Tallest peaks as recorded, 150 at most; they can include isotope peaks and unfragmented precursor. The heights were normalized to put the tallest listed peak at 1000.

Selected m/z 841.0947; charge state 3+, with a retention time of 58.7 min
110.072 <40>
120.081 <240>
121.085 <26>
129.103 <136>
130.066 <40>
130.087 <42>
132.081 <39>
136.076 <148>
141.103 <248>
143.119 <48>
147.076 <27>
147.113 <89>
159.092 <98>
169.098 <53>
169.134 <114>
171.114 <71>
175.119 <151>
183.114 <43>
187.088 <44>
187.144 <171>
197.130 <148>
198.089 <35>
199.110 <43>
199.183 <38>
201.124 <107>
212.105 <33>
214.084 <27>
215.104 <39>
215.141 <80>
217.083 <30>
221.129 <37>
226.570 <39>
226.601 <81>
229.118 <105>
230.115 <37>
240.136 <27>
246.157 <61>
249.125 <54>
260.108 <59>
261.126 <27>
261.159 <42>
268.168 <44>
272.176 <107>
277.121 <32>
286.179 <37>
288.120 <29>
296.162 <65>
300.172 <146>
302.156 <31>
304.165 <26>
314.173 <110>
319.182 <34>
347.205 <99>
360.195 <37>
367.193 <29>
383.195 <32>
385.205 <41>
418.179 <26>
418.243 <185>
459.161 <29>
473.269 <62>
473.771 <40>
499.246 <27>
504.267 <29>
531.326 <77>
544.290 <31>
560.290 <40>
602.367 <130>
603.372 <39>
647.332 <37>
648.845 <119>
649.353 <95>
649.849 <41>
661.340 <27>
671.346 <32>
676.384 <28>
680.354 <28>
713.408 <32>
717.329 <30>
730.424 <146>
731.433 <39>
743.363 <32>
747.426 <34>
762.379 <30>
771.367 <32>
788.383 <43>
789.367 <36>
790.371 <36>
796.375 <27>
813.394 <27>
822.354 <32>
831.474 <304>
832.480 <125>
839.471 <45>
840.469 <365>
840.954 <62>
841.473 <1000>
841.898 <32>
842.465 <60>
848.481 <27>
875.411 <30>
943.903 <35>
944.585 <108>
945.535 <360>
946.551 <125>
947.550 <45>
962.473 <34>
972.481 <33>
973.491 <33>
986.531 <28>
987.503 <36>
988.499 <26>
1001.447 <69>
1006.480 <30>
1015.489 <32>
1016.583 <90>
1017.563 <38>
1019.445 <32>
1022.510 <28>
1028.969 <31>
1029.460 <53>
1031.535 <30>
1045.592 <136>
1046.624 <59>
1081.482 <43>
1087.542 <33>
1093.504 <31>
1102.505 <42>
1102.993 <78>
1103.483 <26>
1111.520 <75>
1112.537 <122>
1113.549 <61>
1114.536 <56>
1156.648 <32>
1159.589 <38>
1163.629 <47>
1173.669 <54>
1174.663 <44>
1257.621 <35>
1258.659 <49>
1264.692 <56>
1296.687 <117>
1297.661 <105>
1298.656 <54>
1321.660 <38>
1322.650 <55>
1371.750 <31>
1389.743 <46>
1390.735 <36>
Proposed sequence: VAMQSAEASGSLSEQTLTQALATAR (prob. 99%)
Modifications: none | Chemical formula: C103H177N31O40S | Monoisotopic mass: 2520.2490 Da | Error: +5.3 ppm | Matched intensity: 21%
Peak annotations:
- 143.119: a2+
- 171.114: b2+
- 175.119: y1+
- 246.157: y2+
- 268.168: int. LAT-H2O
- 286.179: int. LAT
- 288.120: int. SAE
- 302.156: b3+
- 347.205: y3+
- 418.179: int. AMQS
- 418.243: y4+
- 531.326: y5+
- 602.367: y6+
- 603.372: y6+ M+1
- 713.408: y7-NH3+
- 717.329: b7+
- 730.424: y7+
- 731.433: y7+ M+1
- 831.474: y8+
- 832.480: y8+ M+1
- 875.411: b9+
- 1001.447: b11-H2O+
- 1019.445: b11+
- 1045.592: y10+
- 1114.536: b12-H2O+
- 1156.648: y11-NH3+
- 1173.669: y11+
- 1174.663: y11+ M+1
- 1371.750: y13-H2O+
- 1389.743: y13+

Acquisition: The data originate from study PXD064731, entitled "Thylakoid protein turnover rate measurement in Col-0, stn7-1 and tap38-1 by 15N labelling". Organism of origin: Arabidopsis thaliana. Sample details: strain: Col-0; genotype: wild type; treatment: 15N metabolic labelling. Digestion: trypsin. Instrument used: Orbitrap Exploris 240. Fragmentation used: HCD.